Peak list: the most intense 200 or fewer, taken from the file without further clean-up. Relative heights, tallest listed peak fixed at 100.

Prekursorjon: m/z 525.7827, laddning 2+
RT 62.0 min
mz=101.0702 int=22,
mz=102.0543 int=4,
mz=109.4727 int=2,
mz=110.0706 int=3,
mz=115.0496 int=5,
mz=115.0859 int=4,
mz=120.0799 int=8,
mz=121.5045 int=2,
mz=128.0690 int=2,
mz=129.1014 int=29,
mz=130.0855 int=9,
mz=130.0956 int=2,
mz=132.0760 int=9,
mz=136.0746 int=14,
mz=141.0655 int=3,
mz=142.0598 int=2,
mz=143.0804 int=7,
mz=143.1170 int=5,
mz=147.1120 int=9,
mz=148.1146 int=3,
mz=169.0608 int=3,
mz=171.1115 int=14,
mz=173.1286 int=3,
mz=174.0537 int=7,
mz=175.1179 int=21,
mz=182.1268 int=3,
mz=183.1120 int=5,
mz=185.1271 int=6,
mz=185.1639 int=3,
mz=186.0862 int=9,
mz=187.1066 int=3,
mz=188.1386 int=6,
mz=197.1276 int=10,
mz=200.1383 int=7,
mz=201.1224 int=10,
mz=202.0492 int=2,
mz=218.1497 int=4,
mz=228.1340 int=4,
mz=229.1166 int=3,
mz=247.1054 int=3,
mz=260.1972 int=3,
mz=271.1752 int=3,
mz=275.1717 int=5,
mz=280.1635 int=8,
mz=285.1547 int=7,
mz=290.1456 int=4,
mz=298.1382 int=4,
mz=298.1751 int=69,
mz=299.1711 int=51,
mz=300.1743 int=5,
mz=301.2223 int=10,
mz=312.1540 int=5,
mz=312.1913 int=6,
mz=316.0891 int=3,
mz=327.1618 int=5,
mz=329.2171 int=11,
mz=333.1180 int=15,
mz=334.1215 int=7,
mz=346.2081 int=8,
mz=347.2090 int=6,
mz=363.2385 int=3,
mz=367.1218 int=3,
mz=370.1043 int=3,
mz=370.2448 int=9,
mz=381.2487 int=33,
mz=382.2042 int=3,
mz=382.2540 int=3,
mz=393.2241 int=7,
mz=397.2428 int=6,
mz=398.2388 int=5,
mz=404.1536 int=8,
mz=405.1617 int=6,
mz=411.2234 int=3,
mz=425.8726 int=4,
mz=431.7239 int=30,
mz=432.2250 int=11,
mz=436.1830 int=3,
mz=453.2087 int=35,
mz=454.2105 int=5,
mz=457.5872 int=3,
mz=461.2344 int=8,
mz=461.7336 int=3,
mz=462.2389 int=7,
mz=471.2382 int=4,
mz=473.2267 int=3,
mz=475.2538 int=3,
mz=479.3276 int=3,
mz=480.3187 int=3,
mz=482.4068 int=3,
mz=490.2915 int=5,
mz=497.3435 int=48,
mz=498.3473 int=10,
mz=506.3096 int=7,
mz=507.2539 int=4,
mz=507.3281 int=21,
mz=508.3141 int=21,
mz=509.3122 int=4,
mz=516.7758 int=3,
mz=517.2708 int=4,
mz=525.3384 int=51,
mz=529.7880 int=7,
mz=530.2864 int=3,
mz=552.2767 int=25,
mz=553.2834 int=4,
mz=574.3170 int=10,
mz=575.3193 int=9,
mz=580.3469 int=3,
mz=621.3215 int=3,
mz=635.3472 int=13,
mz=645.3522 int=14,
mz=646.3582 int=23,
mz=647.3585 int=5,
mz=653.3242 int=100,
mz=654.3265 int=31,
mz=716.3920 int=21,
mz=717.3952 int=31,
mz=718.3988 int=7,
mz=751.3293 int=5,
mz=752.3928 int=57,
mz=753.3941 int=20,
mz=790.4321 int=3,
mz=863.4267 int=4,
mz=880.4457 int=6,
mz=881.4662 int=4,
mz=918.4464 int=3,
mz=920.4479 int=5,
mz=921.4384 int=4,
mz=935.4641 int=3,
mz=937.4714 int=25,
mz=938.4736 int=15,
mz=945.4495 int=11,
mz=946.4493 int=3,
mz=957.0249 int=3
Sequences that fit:
  LGQVTVYDR (prob. 99%)
Elemental formula: C46H75N13O15
Theoretical neutral mass: 1049.5506 Da
Precursor error: +0.3 ppm
Share of listed intensity explained: 40%
Cleavages seen: 8 of 8
Assigned peaks:
653.3242	y5
752.3928	y6
299.1711	b3
453.2087	y3
654.3265	y5+i
431.7239	y7-H2O(2+)
552.2767	y4
937.4714	y8
101.0702	immonium Q
175.1179	y1
753.3941	y6+i
938.4736	y8+i
171.1115	b2
136.0746	immonium Y
432.2250	y7-H2O(2+)+i
370.2448	a4
285.1547	internal GQV
880.4457	y7
398.2388	b4
920.4479	y8-NH3
143.1170	a2
454.2105	y3+i
300.1743	b3+i
327.1618	y5(2+)
553.2834	y4+i
290.1456	y2
517.2708	prec-NH3(2+)
863.4267	y7-NH3
271.1752	a3
580.3469	b6-H2O
516.7758	prec-H2O(2+)
436.1830	y3-NH3

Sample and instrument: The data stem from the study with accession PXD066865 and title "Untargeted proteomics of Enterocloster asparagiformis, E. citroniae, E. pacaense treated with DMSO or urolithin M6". Anaerobic cultures treated 4 h with 50 µM urolithin M6 or DMSO; cells pelleted, PBS-washed, sonicated in Tris/NaCl lysis buffer with protease inhibitors; soluble proteins analysed by untargeted LC-MS/MS on an Orbitrap Fusion. The sample: material: cell lysate; treatment: vehicle (DMSO); time: 4 h. Proteins were digested with trypsin. Spectrometer: Orbitrap Fusion.